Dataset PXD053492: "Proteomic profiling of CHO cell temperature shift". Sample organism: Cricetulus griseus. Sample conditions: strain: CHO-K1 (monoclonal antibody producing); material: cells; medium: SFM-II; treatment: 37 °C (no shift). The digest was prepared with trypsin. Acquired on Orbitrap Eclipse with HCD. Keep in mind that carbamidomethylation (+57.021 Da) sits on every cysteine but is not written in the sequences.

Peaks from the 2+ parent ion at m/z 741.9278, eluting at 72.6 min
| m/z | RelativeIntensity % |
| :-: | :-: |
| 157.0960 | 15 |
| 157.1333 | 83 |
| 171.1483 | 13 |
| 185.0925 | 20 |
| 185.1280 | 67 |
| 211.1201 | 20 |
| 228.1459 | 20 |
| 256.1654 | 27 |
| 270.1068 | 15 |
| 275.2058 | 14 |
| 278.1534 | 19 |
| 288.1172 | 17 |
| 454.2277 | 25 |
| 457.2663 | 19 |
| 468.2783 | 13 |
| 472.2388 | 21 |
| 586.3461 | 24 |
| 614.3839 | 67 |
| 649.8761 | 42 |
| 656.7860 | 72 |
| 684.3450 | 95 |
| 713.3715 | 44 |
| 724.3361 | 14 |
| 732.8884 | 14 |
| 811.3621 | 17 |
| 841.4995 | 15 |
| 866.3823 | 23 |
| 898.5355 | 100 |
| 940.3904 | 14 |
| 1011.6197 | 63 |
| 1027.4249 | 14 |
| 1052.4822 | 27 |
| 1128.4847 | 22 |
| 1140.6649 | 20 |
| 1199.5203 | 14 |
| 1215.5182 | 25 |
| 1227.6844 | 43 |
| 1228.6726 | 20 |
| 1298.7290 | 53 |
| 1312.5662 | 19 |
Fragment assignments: 275.2058 y2 +KK | 614.3839 y5 +PEL | 841.4995 y7 +NL | 898.5355 y8 +G | 1011.6197 y9 +L | 1140.6649 y10 +E | 1227.6844 y11 +S | 1298.7290 y12 +A | 649.8761 y12(2+) | 185.1280 b2 +AI | 256.1654 b3 +A | 472.2388 b5 +SE | 454.2277 b5-H2O | 157.1333 a2 | 270.1068 internal ASE-H2O | 288.1172 internal ASE | 468.2783 internal PELK
Rank 1: AIASELGNLPELKK
Est. probability: 0.99
Alternatives: none
Molecular formula: C66H115N17O21; Calculated monoisotopic mass: 1481.8453 Da; Precursor mass error: -2.9 ppm; Cleavages seen: 8 of 13; Precursor neutral mass: 1481.841 Da; Residues the ladder does not order: A1-I2, N8-L9, P10-L12